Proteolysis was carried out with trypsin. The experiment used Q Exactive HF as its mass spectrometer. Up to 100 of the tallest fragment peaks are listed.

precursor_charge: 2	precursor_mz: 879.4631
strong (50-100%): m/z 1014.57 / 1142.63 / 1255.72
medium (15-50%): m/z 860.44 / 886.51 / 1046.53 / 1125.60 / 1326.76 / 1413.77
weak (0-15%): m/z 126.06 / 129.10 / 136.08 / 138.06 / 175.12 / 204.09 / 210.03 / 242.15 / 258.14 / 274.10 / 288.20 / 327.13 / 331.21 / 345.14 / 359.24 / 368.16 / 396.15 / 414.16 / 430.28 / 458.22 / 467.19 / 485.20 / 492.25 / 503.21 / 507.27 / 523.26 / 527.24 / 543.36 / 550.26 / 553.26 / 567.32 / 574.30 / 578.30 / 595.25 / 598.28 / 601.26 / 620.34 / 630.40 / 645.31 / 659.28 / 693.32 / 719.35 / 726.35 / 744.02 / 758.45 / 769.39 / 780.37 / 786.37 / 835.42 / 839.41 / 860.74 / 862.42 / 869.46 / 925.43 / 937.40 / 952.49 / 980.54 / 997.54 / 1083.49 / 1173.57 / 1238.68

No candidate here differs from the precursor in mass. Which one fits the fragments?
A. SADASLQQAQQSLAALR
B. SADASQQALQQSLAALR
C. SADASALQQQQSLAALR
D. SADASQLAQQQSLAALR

It's C: SADASALQQQQSLAALR.

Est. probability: 0.99
Fragment ions: y1 = 175.12, internal LQ = 242.15, b3 = 274.10, y2 = 288.20, b4-H2O = 327.13, b4 = 345.14, y3 = 359.24, b5-H2O = 414.16, y4 = 430.28, b6-H2O = 485.20, b6 = 503.21, y5 = 543.36, b7-H2O = 598.28, y6 = 630.40, b8-H2O = 726.35, y7 = 758.45, y8 = 886.51, y9-NH3 = 997.54, y9 = 1014.57, y10-NH3 = 1125.60, y10 = 1142.63, y11-NH3 = 1238.68, y11 = 1255.72, y12 = 1326.76, y13 = 1413.77